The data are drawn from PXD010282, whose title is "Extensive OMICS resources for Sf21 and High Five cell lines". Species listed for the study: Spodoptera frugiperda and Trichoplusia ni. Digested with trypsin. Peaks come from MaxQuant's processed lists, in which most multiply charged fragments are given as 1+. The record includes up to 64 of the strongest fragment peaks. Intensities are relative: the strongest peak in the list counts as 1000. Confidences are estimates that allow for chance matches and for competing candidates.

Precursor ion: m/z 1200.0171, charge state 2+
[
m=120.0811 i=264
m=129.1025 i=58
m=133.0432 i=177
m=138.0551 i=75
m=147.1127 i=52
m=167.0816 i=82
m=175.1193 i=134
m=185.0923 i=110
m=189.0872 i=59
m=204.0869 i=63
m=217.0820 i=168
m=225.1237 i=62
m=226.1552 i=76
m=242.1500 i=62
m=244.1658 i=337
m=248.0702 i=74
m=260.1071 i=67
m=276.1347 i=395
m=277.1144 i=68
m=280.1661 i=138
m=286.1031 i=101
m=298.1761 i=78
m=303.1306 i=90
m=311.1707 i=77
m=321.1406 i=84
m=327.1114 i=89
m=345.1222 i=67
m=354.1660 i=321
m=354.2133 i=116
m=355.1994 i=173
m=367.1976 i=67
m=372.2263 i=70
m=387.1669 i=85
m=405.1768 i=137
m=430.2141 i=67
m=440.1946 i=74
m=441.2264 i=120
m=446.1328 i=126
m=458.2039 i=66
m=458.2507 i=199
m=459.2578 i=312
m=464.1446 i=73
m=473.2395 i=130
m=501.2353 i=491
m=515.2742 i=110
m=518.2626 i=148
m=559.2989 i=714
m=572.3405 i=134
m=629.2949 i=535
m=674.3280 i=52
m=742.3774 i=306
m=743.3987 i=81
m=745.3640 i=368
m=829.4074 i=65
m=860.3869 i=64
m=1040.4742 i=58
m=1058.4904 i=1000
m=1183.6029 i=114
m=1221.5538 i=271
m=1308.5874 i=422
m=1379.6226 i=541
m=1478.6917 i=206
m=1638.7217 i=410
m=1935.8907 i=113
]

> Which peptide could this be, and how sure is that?
DTSC[+57.0215]PSIC[+57.0215]VASYPTDADTPWR (0.99)

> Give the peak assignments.
175.12 [y(1)]; 458.25 [y(3)]; 559.30 [y(4)]; 674.33 [y(5)]; 745.36 [y(6)]; 860.39 [y(7)]; 1058.49 [y(9)]; 1221.55 [y(10)]; 1308.59 [y(11)]; 1379.62 [y(12)]; 1478.69 [y(13)]; 1638.72 [y(14)]; 1935.89 [y(17)]; 217.08 [b(2)]; 464.14 [b(4)]; 441.23 [y(3)-NH3]; 1040.47 [y(9)-H2O]; 286.10 [b(3)-H2O]; 446.13 [b(4)-H2O]; 189.09 [a(2)]; 167.08 [int PS-H2O]; 185.09 [int PS]; 248.07 [int SC[+57.0215]]; 260.11 [int C[+57.0215]V]; 280.17 [int PSI-H2O]; 298.18 [int PSI]; 327.11 [int SC[+57.0215]P-H2O]; 345.12 [int SC[+57.0215]P]; 458.20 [int C[+57.0215]PSI]; 133.04 [imm. C(cam)]

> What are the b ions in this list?
b2 and b4.

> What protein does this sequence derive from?
Valine--tRNA ligase (LOC118269317, A0A9R0DXX1, Spodoptera frugiperda), residues 883 to 903; it is shared, with other genes numbering 1.